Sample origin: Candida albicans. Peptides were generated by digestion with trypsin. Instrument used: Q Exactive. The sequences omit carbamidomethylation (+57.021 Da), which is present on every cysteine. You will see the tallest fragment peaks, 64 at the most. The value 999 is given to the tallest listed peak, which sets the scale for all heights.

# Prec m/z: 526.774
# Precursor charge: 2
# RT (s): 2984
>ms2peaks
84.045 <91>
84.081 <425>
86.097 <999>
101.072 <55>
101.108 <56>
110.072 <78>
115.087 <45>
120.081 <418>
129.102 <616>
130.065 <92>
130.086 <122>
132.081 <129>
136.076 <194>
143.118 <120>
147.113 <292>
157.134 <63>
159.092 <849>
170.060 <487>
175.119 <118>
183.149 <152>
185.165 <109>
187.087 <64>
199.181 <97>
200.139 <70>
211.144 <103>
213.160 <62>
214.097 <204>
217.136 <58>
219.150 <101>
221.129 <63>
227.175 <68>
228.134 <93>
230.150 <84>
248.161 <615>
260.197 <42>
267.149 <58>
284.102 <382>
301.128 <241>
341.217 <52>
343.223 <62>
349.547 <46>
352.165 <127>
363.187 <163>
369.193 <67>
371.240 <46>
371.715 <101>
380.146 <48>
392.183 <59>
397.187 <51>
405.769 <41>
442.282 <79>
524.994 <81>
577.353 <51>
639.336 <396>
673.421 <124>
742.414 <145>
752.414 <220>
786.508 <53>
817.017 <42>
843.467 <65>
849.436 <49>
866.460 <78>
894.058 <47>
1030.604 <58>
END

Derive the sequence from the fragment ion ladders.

The precursor appears at m/z 526.774 with charge 2+; its neutral mass is 1051.533 Da.

y series from the C-terminal end, starting value H2O + H+ (19.018):
y1 147.113: +128.095 = K
y2 248.161: +101.048 = T
y3 363.187: +115.026 = D
y5 639.336: +276.149 = a gap (could be L/I + Y, in either order)
y6 752.414: +113.078 = L/I
y7 866.460: +114.046 = N
Whole peptide (MH+) minus the last y ion: 186.08 = W

Result: WNL[276.149 Da]DTK, incomplete where a mass is shown. I and L are not distinguished.

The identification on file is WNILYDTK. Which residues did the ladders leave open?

Gap 276.149 -> LY (276.147)
Calculated mass 1051.534 Da; observed 1051.533 Da.

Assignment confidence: confident
Fragment assignments: 86.10: immonium L/I, 159.09: immonium W, 129.10: y1-H2O+, 248.16: y2+, 84.08: immonium K-NH3, 639.34: y5+, 284.10: b2-NH3+, 147.11: y1+, 301.13: b2+, 752.41: y6+, 136.08: immonium Y, 363.19: y3+, 130.09: y1-NH3+, 199.18: IL-CO internal, 228.13: NI internal, 230.15: y2-H2O+, 866.46: y7+, 200.14: NI-CO internal, 227.18: IL internal, 392.18: LYD internal, 101.11: immonium K, 341.22: NIL internal, 397.19: b3-NH3+, 849.44: y7-NH3+, 380.15: YDT internal